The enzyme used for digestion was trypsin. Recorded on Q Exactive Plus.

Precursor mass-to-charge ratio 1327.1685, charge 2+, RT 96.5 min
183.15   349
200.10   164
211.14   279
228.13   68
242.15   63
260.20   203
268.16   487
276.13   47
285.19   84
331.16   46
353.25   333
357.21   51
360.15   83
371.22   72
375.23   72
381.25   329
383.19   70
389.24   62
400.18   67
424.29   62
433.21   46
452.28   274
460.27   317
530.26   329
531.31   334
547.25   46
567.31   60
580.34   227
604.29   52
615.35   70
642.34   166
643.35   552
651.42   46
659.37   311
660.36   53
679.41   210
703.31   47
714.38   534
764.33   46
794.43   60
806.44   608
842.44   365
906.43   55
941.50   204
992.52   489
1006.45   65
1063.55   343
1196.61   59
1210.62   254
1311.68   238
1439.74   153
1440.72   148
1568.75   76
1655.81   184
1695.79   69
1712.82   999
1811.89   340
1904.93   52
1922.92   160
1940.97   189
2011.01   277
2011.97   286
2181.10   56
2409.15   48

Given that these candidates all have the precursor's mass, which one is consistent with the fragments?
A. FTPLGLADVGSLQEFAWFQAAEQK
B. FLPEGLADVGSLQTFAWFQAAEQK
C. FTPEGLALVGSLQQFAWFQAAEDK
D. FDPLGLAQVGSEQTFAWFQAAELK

Option: D; peptide: FDPLGLAQVGSEQTFAWFQAAELK. The b and y ion matches total 0 for A, 0 for B, 0 for C and 23 for D.

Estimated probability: 99%
Labelled peaks:
y15 1712.82
y7 806.44
b6 643.35
b7 714.38
y8 992.52
PLG internal 268.16
b8 842.44
PL-CO internal 183.15
y9 1063.55
y16 1811.89
y5 531.31
PLGL internal 381.25
b5 530.26
y4 460.27
y6 659.37
PL internal 211.14
y18 2011.01
PLGLA internal 452.28
y10 1210.62
y11 1311.68
PLGLAQ internal 580.34
b9 941.50
y2 260.20
y14 1655.81
y6-NH3 642.34
AQ internal 200.10
y17-NH3 1922.92
y12 1439.74
b3 360.15
y13 1568.75
y3-H2O 371.22
DPLG internal 383.19
a6 615.35
y15-NH3 1695.79
QV internal 228.13
QAAE internal 400.18
GLA internal 242.15
y3 389.24
y20 2181.10
FQ internal 276.13